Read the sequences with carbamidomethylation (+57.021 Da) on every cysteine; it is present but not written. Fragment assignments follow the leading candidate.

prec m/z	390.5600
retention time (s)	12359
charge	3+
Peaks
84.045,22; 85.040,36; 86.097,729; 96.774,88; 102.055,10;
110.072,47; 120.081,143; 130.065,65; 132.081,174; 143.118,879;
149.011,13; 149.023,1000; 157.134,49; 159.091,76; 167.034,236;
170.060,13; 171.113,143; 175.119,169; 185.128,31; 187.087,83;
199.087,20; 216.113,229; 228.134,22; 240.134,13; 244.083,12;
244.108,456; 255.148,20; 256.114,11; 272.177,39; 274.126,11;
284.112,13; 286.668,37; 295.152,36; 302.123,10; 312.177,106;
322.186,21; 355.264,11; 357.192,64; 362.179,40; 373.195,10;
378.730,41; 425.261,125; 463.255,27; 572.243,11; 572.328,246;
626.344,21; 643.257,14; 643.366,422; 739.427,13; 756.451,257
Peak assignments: 175.12 [y1 +R]; 312.18 [y2 +H]; 425.26 [y3 +L]; 572.33 [y4 +F]; 286.67 [y4++]; 643.37 [y5 +A]; 322.19 [y5++]; 756.45 [y6 +L]; 378.73 [y6++]; 171.11 [b2 +GL]; 228.13 [b3 +G]; 295.15 [y2-NH3]; 626.34 [y5-NH3]; 739.43 [y6-NH3]; 463.26 [y7-NH3++]; 143.12 [a2]; 157.13 [internal LA-CO]; 185.13 [internal LA]; 216.11 [internal GW-CO]; 244.11 [internal GW]; 357.19 [internal LGW]; 86.10 [imm L/I]; 110.07 [imm H]; 120.08 [imm F]; 159.09 [imm W]
Leading candidate: GLGWLAFLHR (confidence 99%)
Mods: none
Molecular formula: C57H84N16O11
Calculated mass: 1168.6505 Da
Error: +6.5 ppm
Explained intensity: 69%
Cleavages seen: 8 of 9
Neutral mass: 1168.658 Da
Order not fixed by the main ion series: G1-L2

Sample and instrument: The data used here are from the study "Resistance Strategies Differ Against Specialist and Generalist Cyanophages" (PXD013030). Recorded for this sample: organism: Synechococcus; treatment: cyanophage infection. The protease here was trypsin. Fragmentation was carried out by HCD, with Q Exactive as the instrument.